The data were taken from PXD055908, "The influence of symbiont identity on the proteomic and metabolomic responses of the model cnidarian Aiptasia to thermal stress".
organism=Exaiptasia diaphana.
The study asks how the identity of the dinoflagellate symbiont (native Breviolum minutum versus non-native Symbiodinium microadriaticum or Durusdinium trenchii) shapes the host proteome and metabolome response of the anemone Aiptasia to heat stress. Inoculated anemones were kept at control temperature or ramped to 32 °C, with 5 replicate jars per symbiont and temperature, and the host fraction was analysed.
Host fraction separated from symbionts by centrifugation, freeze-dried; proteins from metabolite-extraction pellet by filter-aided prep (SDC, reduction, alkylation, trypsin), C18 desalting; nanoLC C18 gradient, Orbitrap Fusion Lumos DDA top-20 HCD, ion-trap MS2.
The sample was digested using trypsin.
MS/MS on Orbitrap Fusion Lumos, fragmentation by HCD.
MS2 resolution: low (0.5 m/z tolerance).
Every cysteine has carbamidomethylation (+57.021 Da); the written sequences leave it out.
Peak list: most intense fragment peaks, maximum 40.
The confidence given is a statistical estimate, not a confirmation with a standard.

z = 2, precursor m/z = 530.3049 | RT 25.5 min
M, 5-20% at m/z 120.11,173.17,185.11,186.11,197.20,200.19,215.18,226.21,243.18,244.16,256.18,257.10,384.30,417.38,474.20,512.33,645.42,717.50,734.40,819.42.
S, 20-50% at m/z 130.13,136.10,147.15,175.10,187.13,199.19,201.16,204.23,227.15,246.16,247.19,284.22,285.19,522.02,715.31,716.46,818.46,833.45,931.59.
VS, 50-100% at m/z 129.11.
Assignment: KLDGSELLGK
Chance of being right: 90%
Precursor mass error: -1.8 ppm; Matched intensity: 28%; Bonds covered: 4 of 9; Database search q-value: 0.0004; Observed mass: 1058.595 Da; Residues the ladder does not order: D3-L8
Fragment matches: y1-H2O at 129.11; y1 at 147.15; y8 at 818.46; y2-NH3 at 187.13; y2 at 204.23; y9 at 931.59; y2-H2O at 186.11; y8 isotope at 819.42